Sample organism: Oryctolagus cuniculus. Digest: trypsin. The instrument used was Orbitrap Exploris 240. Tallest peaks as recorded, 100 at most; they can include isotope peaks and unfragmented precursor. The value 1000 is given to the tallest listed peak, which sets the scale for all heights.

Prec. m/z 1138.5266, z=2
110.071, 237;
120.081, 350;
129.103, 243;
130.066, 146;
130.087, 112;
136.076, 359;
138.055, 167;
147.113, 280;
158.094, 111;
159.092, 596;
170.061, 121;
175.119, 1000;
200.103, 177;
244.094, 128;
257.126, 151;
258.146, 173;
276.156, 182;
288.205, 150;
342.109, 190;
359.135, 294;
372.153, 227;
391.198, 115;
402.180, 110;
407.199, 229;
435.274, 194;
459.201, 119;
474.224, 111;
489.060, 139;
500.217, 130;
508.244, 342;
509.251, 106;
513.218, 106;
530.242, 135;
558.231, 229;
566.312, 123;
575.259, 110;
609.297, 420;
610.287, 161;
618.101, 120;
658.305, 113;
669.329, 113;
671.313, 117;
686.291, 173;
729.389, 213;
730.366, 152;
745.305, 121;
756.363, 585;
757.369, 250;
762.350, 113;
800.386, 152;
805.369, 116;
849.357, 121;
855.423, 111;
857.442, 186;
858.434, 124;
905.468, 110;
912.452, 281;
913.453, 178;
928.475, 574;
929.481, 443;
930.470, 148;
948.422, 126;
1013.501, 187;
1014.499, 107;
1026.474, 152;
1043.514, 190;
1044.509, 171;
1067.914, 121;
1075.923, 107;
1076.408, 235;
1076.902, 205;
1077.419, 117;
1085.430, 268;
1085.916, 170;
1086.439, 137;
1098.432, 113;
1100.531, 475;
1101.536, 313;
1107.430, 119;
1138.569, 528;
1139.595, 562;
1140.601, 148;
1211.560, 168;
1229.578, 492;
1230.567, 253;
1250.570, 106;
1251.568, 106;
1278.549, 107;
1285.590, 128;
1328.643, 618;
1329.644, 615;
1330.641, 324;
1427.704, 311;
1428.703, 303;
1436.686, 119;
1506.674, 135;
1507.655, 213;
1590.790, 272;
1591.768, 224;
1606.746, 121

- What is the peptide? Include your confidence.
  WGDAGAQYVVESTGVFTTMEK 0.99

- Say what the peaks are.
  120.081 -> imm. F; 129.103 -> y1-H2O; 130.087 -> y1-NH3; 136.076 -> imm. Y; 147.113 -> y1; 159.092 -> imm. W; 200.103 -> int AQ; 244.094 -> int GDA; 257.126 -> int GAQ; 258.146 -> y2-H2O; 276.156 -> y2; 359.135 -> b3; 391.198 -> int QYV; 407.199 -> y3; 508.244 -> y4; 509.251 -> y4 isotope; 558.231 -> b6; 609.297 -> y5; 686.291 -> b7; 756.363 -> y6; 757.369 -> y6 isotope; 849.357 -> b8; 855.423 -> y7; 912.452 -> y8; 913.453 -> y8 isotope; 948.422 -> b9; 1013.501 -> y9; 1014.499 -> y9 isotope; 1100.531 -> y10; 1101.536 -> y10 isotope; 1211.560 -> y11-H2O; 1229.578 -> y11; 1328.643 -> y12; 1329.644 -> y12 isotope; 1330.641 -> y12 2nd isotope; 1427.704 -> y13; 1428.703 -> y13 isotope; 1590.790 -> y14

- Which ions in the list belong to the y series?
  y1, y2, y3, y4, y5, y6, y7, y8, y9, y10, y11, y12, y13 and y14.

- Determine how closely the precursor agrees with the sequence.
  The expected m/z is 1138.5306, making the error -3.5 ppm.

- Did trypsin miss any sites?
  Missed sites: 0.

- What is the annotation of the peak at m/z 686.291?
  What appears at m/z 686.291 is b7, namely the first 7 residues (WGDAGAQ), charge 1+.